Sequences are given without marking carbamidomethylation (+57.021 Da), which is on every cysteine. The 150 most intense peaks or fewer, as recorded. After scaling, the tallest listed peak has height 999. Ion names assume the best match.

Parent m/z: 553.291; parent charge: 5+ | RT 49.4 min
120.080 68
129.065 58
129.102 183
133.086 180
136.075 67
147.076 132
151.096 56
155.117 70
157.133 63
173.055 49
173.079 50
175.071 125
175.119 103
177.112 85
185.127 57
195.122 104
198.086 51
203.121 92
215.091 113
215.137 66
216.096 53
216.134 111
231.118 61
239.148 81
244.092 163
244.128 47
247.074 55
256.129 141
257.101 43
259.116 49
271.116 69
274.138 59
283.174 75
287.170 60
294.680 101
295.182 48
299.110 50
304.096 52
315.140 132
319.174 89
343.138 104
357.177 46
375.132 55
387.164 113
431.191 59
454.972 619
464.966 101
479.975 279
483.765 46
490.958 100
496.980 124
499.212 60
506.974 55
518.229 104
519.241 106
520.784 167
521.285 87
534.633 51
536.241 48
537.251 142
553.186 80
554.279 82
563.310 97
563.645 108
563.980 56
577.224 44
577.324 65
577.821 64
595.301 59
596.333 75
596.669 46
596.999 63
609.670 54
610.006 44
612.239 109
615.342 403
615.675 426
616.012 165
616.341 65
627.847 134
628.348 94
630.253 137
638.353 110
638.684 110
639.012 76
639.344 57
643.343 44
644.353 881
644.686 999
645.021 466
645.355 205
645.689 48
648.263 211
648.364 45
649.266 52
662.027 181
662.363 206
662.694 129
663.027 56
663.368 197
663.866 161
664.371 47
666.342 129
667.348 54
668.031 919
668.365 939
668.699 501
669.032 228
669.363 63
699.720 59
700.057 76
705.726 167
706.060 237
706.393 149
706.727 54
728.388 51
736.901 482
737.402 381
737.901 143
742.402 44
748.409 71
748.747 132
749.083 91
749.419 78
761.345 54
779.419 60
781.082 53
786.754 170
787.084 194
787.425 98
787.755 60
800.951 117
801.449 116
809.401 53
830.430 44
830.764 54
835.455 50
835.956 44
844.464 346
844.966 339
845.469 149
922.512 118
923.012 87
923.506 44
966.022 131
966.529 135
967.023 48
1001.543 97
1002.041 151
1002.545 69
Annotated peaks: imm. F (120.080), internal GA (129.065), a2 (147.076), internal AI-CO (157.133), internal DG (173.055), b2 (175.071), y1 (175.119), internal AI (185.127), internal ASG-H2O (198.086), internal TL (215.137), internal ASG (216.096), internal SK (216.134), internal DGA (244.092), internal SGV (244.128), internal MD (247.074), b3-H2O (256.129), b3 (274.138), y4++ (294.680), y4++ iso1 (295.182), internal MDG (304.096), internal DGAI (357.177), internal MDGA (375.132), b4-H2O (387.164), y8++ (520.784), y8++ iso1 (521.285), y14+++ (563.310), y14+++ iso1 (563.645), y14+++ iso2 (563.980), b6 (577.224), y9++ (577.324), y9++ iso1 (577.821), y15+++ (596.333), y15+++ iso1 (596.669), y15+++ iso2 (596.999), y16+++ (615.342), y16+++ iso1 (615.675), y16+++ iso2 (616.012), y16+++ iso3 (616.341), y10++ (627.847), y10++ iso1 (628.348), b7-H2O (630.253), y17+++ (644.353), y17+++ iso1 (644.686), y17+++ iso2 (645.021), y17+++ iso3 (645.355), b7 (648.263), b7 iso1 (649.266), y18+++ (668.031), y18+++ iso1 (668.365), y18+++ iso2 (668.699), y18+++ iso3 (669.032), y19+++ (705.726), y19+++ iso1 (706.060), y19+++ iso2 (706.393), y19+++ iso3 (706.727), y12-NH3++ (728.388), y12++ (736.901), y12++ iso1 (737.402), y12++ iso2 (737.901), y21+++ (748.409), y21+++ iso1 (748.747), y21+++ iso2 (749.083), y21+++ iso3 (749.419), b8 (761.345), y22+++ (786.754), y22+++ iso1 (787.084), y22+++ iso2 (787.425), y22+++ iso3 (787.755), y13++ (800.951), y13++ iso1 (801.449), y23+++ (830.430), y23+++ iso1 (830.764), y14-H2O++ (835.455), y14-H2O++ iso1 (835.956), y14++ (844.464), y14++ iso1 (844.966), y14++ iso2 (845.469), y16++ (922.512), y16++ iso1 (923.012), y16++ iso2 (923.506), y17++ (966.022), y17++ iso1 (966.529), y17++ iso2 (967.023), y18++ (1001.543), y18++ iso1 (1002.041), y18++ iso2 (1002.545)
Rank 1: SSVMDGAIASGVSKFATLSLHDRKER
Match probability: 99%
Intensity explained: 70%
Neutral mass: 2761.419 Da

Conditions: This sample is of Homo sapiens origin. Proteolytic enzyme: trypsin. Fragmentation type: HCD.